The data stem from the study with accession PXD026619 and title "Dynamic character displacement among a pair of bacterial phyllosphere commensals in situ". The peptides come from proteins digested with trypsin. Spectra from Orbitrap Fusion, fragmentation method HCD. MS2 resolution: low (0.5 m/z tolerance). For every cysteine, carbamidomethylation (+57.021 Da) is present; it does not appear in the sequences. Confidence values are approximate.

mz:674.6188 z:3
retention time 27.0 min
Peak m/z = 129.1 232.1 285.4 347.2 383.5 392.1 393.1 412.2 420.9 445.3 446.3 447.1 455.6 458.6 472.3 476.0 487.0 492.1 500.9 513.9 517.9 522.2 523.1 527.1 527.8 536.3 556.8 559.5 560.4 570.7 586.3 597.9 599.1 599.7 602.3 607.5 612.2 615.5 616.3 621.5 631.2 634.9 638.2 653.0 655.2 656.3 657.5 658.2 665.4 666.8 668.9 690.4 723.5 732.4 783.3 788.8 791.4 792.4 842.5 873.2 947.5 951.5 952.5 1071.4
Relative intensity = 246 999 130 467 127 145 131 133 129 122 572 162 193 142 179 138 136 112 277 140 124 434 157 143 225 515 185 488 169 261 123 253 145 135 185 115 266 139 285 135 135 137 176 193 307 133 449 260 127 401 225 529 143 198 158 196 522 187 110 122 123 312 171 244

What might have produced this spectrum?
* KGCDHGQCGACTMLVDGR (confidence 0.99)

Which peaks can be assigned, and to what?
* 232.1 = y2
* 347.2 = y3
* 446.3 = y4
* 690.4 = y6
* 791.4 = y7
* 951.5 = y8
* 947.5 = y17^2+
* 655.2 = b6
* 783.3 = b7
* 472.3 = b8^2+
* 500.9 = b9^2+
* 1071.4 = b10
* 536.3 = b10^2+
* 616.3 = b11^2+
* 666.8 = b12^2+
* 732.4 = b13^2+
* 788.8 = b14^2+
* 559.5 = y5 or b15^3+
* 668.9 = prec-H2O^3+
* 447.1 = y4 isotope
* 656.3 = b6 isotope
* 792.4 = y7 isotope
* 952.5 = y8 isotope

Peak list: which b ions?
b6, b7, b8, b9, b10, b11, b12, b13 and b14.

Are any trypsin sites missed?
Missed cleavage count: 1; located after K1.